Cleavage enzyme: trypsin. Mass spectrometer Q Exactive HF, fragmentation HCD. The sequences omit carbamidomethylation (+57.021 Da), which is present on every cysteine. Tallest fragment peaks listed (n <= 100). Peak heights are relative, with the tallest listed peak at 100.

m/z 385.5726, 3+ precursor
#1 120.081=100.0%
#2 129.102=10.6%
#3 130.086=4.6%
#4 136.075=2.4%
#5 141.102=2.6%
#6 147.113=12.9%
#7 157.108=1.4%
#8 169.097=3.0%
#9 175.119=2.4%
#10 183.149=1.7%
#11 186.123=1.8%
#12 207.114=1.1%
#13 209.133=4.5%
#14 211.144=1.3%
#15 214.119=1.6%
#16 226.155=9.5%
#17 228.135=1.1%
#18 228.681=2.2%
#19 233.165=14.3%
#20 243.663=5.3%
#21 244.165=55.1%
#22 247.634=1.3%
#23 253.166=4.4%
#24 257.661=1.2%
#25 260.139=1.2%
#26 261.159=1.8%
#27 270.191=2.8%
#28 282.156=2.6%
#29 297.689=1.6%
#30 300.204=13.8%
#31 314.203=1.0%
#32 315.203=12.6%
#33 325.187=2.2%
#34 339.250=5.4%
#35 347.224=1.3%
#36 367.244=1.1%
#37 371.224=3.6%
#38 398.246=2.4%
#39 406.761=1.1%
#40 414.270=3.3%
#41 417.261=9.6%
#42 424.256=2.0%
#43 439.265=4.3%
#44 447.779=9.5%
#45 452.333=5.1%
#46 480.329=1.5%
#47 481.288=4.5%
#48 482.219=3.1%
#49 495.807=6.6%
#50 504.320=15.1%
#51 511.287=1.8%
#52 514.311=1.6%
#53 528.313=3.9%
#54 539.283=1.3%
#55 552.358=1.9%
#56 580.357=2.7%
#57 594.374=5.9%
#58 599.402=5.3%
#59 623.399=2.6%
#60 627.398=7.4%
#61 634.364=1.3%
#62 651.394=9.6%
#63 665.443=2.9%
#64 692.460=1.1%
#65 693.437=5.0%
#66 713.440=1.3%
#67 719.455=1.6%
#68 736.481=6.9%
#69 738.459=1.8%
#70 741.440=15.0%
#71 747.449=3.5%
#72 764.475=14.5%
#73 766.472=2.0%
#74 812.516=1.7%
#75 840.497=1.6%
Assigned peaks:
  147.11 y1 +K
  244.17 y2 +P
  315.20 y3 +A
  414.27 y4 +V
  528.31 y5 +N
  447.78 y8++ +RPI
  504.32 y9++ +L
  261.16 b2 +FL
  417.26 b3 +R
  209.13 b3++
  514.31 b4 +P
  257.66 b4++
  627.40 b5 +I
  314.20 b5++
  741.44 b6 +N
  371.22 b6++
  129.10 y1-H2O
  130.09 y1-NH3
  226.16 y2-H2O
  511.29 y5-NH3
  439.27 y8-NH3++
  233.17 a2
  599.40 a5
  713.44 a6
  141.10 int(AP-CO)
  169.10 int(AP)
  183.15 int(PI-CO)
  186.12 int(NV-CO)
  211.14 int(PI)
  214.12 int(NV)
  228.14 int(IN)
  270.19 int(LR)
  325.19 int(PIN)
  367.24 int(LRP)
  424.26 int(PINV)
  480.33 int(LRPI)
  481.29 int(RPIN)
  120.08 immonium F
Best match: FLRPINVAPK [confident, 99%]
Molecular formula: C55H91N15O12
Matched intensity: 72%
Backbone bonds with an ion: 9 of 9
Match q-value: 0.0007
Observed mass: 1153.696 Da
Order not shown by the fragments: none